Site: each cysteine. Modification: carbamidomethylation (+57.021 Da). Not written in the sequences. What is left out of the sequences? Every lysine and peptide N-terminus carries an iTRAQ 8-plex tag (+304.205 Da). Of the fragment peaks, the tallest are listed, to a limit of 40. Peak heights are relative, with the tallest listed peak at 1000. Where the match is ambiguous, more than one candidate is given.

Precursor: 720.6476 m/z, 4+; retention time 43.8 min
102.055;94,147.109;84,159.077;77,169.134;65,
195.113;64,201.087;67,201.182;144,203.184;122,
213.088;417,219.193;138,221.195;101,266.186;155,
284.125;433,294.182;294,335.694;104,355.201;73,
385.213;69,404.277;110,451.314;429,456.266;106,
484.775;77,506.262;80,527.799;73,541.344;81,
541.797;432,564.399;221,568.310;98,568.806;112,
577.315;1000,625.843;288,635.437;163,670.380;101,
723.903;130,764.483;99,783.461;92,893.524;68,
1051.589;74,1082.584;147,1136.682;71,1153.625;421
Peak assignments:
451.31 → y1
564.40 → y2
635.44 → y3
764.48 → y4
893.52 → y5
1051.59 → y7
404.28 → b1
541.34 → b2
670.38 → b3
335.69 → b3²⁺
783.46 → b4
456.27 → b5²⁺
484.78 → b6²⁺
1082.58 → b7
541.80 → b7²⁺
1153.63 → b8
577.32 → b8²⁺
625.84 → b9²⁺
723.90 → b11²⁺
568.31 → b8-H2O²⁺
568.81 → b8-NH3²⁺
159.08 → internal-SA
195.11 → internal-PP
201.09 → internal-AE
213.09 → internal-PD
284.13 → internal-PDA
294.18 → internal-PPV
506.26 → internal-PPVPD
102.06 → imm. E
Potential peptides:
  VHELQGNAPPVPDAVSAEEALK (almost certain, 99%)
Monoisotopic mass: 2878.5650 Da
Precursor error: -1.3 ppm
Explained intensity: 84%
Backbone bonds with an ion: 16 of 21
Neutral mass: 2878.561 Da

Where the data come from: Origin (species): Capra hircus. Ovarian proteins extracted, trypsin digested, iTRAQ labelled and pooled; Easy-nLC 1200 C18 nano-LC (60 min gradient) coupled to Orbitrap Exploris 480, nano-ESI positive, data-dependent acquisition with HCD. Recorded for this sample: strain: Anhui white goat; material: ovary; itraq mix: prepubertal and pubertal ovaries. Proteolysis: trypsin.